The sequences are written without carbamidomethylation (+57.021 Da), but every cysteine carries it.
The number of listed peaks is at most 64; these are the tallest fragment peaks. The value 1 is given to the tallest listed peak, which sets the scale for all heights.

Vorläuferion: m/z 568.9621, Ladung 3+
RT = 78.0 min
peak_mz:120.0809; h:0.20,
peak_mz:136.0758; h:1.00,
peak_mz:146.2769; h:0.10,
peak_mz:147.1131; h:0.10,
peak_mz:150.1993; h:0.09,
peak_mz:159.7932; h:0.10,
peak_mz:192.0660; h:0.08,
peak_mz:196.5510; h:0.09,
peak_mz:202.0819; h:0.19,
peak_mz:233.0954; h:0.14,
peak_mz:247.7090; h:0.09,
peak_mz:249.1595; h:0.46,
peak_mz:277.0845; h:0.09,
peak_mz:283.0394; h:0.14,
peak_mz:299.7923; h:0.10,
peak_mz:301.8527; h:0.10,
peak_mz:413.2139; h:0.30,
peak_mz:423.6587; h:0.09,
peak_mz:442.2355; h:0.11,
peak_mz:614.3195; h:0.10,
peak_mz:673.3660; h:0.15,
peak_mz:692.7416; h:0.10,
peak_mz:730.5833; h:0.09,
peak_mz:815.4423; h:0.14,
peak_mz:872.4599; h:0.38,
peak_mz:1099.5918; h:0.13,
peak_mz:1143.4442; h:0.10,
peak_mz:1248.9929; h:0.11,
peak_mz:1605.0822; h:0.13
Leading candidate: YLNSGAGGLGAAFIHEK
Posterior probability: 0.90
Modifications: none | Calculated monoisotopic mass: 1703.8631 Da | Error: +0.8 ppm | Bonds covered: 7 of 16 | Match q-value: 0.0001 | Precursor neutral mass: 1703.864 Da
Matched peaks:
imm. F	120.0809
imm. Y	136.0758
y1	147.1131
internal-NS	202.0819
a2	249.1595
y3	413.2139
y13++	614.3195
y5	673.3660
y7	815.4423
y8	872.4599
y11	1099.5918

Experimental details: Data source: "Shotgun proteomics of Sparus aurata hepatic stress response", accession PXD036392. Species sampled: Sparus aurata. Sample details: material: liver; trial: net handling; time: 45 days. Proteins were digested with trypsin. The spectra were recorded on Q Exactive.